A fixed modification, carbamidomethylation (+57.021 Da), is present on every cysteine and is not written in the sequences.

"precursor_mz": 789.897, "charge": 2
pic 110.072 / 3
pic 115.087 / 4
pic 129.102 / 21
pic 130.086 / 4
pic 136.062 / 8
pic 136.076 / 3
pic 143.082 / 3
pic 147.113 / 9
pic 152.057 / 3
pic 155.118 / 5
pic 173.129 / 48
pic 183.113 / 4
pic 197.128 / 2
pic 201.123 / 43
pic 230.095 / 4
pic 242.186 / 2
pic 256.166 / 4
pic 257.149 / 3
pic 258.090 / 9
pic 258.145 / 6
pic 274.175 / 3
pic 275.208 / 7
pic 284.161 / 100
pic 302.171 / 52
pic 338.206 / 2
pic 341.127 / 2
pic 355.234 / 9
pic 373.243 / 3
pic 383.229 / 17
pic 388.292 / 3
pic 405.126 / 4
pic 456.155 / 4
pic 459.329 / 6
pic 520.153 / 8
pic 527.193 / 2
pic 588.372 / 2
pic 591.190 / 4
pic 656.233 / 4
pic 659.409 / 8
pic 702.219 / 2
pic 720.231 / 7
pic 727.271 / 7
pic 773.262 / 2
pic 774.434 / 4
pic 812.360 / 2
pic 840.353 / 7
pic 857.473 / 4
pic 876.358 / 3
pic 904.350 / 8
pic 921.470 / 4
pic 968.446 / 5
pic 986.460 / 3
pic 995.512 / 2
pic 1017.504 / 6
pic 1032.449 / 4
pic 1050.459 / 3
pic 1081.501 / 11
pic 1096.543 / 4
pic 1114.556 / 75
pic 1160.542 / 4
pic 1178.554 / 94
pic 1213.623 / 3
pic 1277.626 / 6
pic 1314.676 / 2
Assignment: SLTVPCM[Oxidation]DAEALKK - 99%
Mods: oxidation on M7
Elemental formula: C66H115N17O23S2
Theoretical neutral mass: 1577.7793 Da
Share of listed intensity explained: 83%
Bonds covered: 12 of 13
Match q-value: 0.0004
Precursor neutral mass: 1577.779 Da
Matched peaks: 147.113 is y1, 275.208 is y2, 388.292 is y3, 459.329 is y4, 588.372 is y5, 659.409 is y6, 774.434 is y7, 921.470 is y8, 1081.501 is y9, 1178.554 is y10, 1277.626 is y11, 201.123 is b2, 302.171 is b3, 129.102 is y1-18, 130.086 is y1-17, 857.473 is y8-64, 1017.504 is y9-64, 1114.556 is y10-64, 1160.542 is y10-18, 1213.623 is y11-64, 1314.676 is y12-64, 183.113 is b2-18, 284.161 is b3-18, 383.229 is b4-18, 173.129 is a2, 274.175 is a3, 197.128 is internal VP, 230.095 is internal PC-28, 242.186 is internal LK, 258.090 is internal PC, 405.126 is internal PCM[Oxidation], 520.153 is internal PCM[Oxidation]D, 591.190 is internal PCM[Oxidation]DA, 720.231 is internal PCM[Oxidation]DAE

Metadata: The study covers Spodoptera frugiperda and Trichoplusia ni. Sample details: strain: Sf21; material: cells; extract: tryptic peptides, high pH reversed-phase prefractionated; method: MaxQuant Andromeda peak list, HCD FTMS. The digestion used trypsin. Multiply charged fragments may be listed at their singly charged m/z, since the data were charge-deconvoluted.